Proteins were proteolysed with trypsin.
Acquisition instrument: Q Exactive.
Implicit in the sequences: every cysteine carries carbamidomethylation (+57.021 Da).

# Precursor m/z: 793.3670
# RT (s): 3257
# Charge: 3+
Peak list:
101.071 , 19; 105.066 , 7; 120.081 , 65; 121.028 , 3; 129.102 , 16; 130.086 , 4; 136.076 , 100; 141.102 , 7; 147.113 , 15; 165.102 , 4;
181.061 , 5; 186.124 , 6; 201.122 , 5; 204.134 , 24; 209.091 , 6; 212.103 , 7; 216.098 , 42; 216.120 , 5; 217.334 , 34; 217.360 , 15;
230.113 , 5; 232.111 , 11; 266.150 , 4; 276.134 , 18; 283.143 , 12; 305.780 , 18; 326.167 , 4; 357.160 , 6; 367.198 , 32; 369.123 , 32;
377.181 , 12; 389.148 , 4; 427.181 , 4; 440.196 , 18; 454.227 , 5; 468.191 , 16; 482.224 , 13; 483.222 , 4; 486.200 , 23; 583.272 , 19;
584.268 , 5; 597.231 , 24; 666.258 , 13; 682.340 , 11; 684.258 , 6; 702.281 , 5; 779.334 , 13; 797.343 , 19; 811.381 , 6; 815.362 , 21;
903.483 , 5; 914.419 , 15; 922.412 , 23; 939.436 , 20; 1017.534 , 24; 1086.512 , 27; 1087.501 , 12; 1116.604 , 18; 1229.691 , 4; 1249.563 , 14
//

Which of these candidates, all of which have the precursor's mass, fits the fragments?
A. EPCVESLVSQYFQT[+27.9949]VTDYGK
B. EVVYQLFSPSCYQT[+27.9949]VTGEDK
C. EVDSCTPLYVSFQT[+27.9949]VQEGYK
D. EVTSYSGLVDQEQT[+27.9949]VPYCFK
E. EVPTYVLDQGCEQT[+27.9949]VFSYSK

Final answer: A, EPCVESLVSQYFQT[+27.9949]VTDYGK.

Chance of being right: 90%
Interpreted peaks:
ion	m/z
Q immonium	101.071
F immonium	120.081
y1-H2O	129.102
y1-NH3	130.086
Y immonium	136.076
y1	147.113
y2-H2O	186.124
internal-SL	201.122
y2	204.134
b2-H2O	209.091
internal-SQ	216.098
internal-FQ	276.134
internal-PCV	357.160
y3	367.198
b3-H2O	369.123
internal-CVE	389.148
b4-H2O	468.191
y4	482.224
b4	486.200
y5	583.272
b5-H2O	597.231
y6	682.340
b6-H2O	684.258
b6	702.281
b7-H2O	797.343
y7	811.381
b7	815.362
b8	914.419
y8-NH3	922.412
y8	939.436
y9	1086.512
y10	1249.563